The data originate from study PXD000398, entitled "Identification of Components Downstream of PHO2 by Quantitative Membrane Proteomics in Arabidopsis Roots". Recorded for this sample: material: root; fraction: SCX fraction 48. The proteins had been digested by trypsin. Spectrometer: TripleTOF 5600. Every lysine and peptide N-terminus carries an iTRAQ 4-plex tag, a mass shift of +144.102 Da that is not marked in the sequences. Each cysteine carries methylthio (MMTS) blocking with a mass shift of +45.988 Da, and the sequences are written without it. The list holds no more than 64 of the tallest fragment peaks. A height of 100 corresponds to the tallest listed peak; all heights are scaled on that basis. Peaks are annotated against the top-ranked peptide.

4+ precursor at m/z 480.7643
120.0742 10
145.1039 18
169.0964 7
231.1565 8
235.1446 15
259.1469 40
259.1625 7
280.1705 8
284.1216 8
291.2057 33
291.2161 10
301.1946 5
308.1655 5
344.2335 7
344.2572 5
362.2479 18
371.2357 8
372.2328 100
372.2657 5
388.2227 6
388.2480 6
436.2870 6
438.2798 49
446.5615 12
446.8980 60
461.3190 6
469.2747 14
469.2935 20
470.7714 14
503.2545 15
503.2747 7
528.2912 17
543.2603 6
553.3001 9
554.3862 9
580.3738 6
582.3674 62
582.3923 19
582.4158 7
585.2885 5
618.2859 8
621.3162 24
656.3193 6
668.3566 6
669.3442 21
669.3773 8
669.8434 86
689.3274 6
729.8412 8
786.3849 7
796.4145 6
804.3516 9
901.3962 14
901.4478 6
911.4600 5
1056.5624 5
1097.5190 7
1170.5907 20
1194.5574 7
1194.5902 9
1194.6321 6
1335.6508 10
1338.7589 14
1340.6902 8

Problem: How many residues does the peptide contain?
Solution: It has 13 residues.

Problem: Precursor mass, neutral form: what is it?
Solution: From (m/z − 1.00728) × 4 we get 1919.028 Da.

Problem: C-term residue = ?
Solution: That is lysine (K).

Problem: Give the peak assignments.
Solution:
- 291.2161: y1
- 438.2798: y2
- 553.3001: y3
- 470.7714: y5 2+
- 528.2912: y6 2+
- 1170.5907: y7
- 621.3162: y8 2+
- 669.8434: y9 2+
- 446.8980: y9 3+
- 372.2328: b2
- 469.2935: b3
- 582.3674: b4
- 231.1565: a1
- 169.0964: PA internal
- 618.2859: DDKD internal

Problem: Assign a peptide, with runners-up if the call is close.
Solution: {"NLPIPADDKDDFK": "99%"}

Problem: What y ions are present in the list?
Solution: y1, y2, y3, y5, y6, y7, y8 and y9.

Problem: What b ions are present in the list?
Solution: b2, b3 and b4.